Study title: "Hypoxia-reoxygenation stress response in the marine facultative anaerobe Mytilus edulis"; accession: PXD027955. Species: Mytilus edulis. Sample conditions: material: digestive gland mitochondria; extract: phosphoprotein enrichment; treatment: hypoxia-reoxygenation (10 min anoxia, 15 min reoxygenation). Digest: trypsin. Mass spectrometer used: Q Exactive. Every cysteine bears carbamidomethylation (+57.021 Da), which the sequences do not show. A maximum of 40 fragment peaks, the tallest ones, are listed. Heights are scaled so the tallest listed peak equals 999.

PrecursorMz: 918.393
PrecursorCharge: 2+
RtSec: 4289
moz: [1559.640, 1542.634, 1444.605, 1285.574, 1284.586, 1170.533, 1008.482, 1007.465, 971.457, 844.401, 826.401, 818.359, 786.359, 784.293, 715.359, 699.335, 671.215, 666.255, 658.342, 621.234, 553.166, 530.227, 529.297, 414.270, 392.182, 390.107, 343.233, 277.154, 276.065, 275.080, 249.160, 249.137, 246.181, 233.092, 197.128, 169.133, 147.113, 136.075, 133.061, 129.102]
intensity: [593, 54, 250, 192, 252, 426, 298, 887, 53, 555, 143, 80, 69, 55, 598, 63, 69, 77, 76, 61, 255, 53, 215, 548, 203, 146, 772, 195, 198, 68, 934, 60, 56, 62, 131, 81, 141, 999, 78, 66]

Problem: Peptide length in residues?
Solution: Its length is 15 residues.

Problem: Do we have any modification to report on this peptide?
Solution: None to report.

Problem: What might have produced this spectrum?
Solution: YIDCNYYEGEDAPVK
Confidence: 0.99

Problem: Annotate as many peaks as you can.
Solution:
136.075  immonium Y
249.160  a2
1007.465  y9
343.233  y3
715.359  y7
1559.640  y13
844.401  y8
414.270  y4
1170.533  y10
1284.586  y11
1444.605  y12
529.297  y5
392.182  b3
276.065  DC internal
277.154  b2
390.107  DCN internal
826.401  y8-18
147.113  y1
197.128  PV internal
169.133  PV-28 internal
666.255  b5
658.342  y6
275.080  CN internal
129.102  y1-18
246.181  y2

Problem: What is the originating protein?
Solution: NADH dehydrogenase [ubiquinone] 1 beta subcomplex subunit 10 (MEDL_31146, A0A8S3SAQ3), residues 91 to 105.

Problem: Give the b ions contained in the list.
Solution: b2, b3 and b5.

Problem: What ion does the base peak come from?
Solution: m/z 136.075 is due to immonium Y, that is, the immonium ion of tyrosine.